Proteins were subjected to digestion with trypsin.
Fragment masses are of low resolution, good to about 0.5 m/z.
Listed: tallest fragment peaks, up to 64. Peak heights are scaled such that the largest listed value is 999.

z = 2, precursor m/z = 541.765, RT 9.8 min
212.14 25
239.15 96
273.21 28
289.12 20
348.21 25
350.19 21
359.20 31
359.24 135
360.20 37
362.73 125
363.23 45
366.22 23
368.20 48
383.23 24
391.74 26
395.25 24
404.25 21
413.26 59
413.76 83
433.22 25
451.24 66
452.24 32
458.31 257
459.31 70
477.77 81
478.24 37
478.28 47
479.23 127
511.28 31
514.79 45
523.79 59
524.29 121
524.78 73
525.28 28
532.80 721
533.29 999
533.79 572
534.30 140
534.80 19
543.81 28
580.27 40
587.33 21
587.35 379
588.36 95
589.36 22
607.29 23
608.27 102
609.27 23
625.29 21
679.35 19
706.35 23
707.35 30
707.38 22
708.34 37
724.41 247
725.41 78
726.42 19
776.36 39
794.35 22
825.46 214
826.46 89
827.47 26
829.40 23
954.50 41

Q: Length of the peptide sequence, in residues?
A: 9 amino acid residues.

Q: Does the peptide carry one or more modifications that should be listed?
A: No, none to report.

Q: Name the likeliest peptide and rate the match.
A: QETHEVSPR - almost certain, 99%

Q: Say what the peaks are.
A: {"458.31": "y4", "587.35": "y5", "724.41": "y6", "825.46": "y7", "413.26": "y7++", "954.50": "y8", "477.77": "y8++", "625.29": "b5", "478.28": "b4-H2O", "479.23": "b4-NH3", "607.29": "b5-H2O", "608.27": "b5-NH3", "794.35": "b7-NH3", "359.24": "y3 or b3", "362.73": "y6++ or b6++", "532.80": "prec-H2O++", "459.31": "y4 iso1", "588.36": "y5 iso1", "609.27": "b5-NH3 iso1", "725.41": "y6 iso1", "826.46": "y7 iso1"}

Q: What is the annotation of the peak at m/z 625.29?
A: Peak m/z 625.29 -> b5: the first 5 residues (QETHE), charge 1+.

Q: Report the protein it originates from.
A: Sporulation protein RMD8 (RMD8, P43620), residues 210 to 218.

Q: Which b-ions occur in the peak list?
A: b5.

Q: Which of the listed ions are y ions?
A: y4, y5, y6, y7 and y8.